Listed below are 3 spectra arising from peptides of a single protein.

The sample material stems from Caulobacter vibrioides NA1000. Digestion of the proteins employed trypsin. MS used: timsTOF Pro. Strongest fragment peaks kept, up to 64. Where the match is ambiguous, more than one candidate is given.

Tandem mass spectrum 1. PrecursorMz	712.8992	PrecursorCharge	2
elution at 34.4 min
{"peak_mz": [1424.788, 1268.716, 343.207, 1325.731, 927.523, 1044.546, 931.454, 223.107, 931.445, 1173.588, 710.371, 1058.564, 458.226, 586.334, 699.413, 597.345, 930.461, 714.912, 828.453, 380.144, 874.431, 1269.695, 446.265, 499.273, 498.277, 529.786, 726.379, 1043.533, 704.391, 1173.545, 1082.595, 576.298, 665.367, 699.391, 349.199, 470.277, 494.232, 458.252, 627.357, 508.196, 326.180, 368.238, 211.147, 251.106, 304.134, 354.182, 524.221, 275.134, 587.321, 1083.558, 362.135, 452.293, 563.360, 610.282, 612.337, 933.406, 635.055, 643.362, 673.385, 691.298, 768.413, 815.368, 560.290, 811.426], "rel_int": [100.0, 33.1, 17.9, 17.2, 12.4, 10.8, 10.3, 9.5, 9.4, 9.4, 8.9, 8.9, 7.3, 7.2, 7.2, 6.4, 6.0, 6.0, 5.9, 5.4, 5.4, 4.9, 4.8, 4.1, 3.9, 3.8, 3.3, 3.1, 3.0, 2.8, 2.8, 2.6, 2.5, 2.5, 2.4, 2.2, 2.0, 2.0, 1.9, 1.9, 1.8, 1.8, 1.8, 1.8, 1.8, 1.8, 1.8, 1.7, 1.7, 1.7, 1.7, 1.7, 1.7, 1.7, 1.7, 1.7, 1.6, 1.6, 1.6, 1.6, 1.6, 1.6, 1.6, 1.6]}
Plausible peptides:
- VGPLMVEIKDPAR (0.99)
What each peak is:
| m/z | ion |
|---|---|
| 326.180 | y3-NH3 |
| 343.207 | y3 |
| 470.277 | a5 |
| 498.277 | b5 |
| 529.786 | y9^2 |
| 586.334 | y5 |
| 597.345 | b6 |
| 699.413 | y6 |
| 704.391 | p-NH3^2 |
| 726.379 | b7 |
| 811.426 | y7-NH3 |
| 828.453 | y7 |
| 927.523 | y8 |
| 1058.564 | y9 |
| 1082.595 | b10 |
| 1268.716 | y11 |
| 1325.731 | y12 |
| 1424.788 | p |

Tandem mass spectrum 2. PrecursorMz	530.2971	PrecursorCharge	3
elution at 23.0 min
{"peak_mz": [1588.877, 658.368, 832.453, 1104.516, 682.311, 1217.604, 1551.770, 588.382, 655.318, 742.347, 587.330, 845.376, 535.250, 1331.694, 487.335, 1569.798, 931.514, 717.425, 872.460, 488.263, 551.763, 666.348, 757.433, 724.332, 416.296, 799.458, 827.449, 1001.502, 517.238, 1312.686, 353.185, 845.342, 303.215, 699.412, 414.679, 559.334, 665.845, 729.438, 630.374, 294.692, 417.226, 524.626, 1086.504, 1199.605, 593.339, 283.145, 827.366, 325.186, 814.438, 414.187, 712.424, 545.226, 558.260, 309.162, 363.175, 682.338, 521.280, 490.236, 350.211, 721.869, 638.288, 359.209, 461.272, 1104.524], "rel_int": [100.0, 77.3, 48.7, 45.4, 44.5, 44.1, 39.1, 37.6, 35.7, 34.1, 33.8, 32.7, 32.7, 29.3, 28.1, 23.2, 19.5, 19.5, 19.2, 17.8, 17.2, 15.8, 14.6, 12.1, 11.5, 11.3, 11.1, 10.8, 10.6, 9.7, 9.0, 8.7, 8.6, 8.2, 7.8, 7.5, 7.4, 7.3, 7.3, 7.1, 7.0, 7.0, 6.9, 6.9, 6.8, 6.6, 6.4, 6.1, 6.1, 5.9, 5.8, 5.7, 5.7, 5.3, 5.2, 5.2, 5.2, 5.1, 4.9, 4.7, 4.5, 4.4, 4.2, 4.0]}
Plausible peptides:
- RPYAVAVDETALKR (0.99)
What each peak is:
| m/z | ion |
|---|---|
| 294.692 | y5^2 |
| 303.215 | y2 |
| 350.211 | y6-H2O^2 |
| 359.209 | y6^2 |
| 416.296 | y3 |
| 417.226 | b3 |
| 487.335 | y4 |
| 488.263 | b4 |
| 524.626 | p-NH3^3 |
| 559.334 | a5 |
| 587.330 | b5 |
| 588.382 | y5 |
| 630.374 | a6 |
| 658.368 | b6 |
| 699.412 | y6-H2O |
| 717.425 | y6 |
| 729.438 | a7 |
| 757.433 | b7 |
| 814.438 | y7-H2O |
| 832.453 | y7 |
| 872.460 | b8 |
| 931.514 | y8 |
| 1001.502 | b9 |
| 1588.877 | p |
Likely interfering peptide: QQIIAGPHSPGYYR [z=3] - y5 655.318, y6 742.347, y10 1104.524, y11 1217.604

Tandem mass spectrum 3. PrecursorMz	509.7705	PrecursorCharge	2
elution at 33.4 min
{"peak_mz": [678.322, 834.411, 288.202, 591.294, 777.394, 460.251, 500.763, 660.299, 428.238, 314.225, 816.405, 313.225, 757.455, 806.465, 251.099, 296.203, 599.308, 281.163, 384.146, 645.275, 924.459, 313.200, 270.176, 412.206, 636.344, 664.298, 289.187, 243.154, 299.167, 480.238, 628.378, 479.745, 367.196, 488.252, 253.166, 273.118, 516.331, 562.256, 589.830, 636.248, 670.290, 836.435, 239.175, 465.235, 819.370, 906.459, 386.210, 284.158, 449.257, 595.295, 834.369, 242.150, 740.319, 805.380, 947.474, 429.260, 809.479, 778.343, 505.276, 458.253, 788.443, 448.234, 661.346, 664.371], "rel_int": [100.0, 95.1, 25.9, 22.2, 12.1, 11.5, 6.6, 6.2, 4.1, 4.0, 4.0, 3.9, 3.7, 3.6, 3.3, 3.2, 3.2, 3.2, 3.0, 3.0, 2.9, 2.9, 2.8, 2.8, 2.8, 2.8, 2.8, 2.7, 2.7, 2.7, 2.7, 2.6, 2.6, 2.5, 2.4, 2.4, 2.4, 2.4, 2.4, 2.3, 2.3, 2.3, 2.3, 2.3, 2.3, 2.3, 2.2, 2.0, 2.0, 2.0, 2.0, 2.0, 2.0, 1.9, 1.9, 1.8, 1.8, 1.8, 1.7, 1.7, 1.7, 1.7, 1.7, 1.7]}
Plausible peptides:
- ALGVSMGDLR (0.99)
What each peak is:
| m/z | ion |
|---|---|
| 242.150 | b3 |
| 288.202 | y2 |
| 460.251 | y4 |
| 500.763 | p-H2O^2 |
| 591.294 | y5 |
| 678.322 | y6 |
| 777.394 | y7 |
| 816.405 | y8-H2O |
| 834.411 | y8 |

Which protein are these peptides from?
ABC-type transporter, permease component (CCNA_02172, A0A0H3C964).

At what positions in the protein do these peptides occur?
RPYAVAVDETALKR (163-176), VGPLMVEIKDPAR (228-240), ALGVSMGDLR (317-326).

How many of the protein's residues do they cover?
Residue count: 37 covered of 401 total (9%).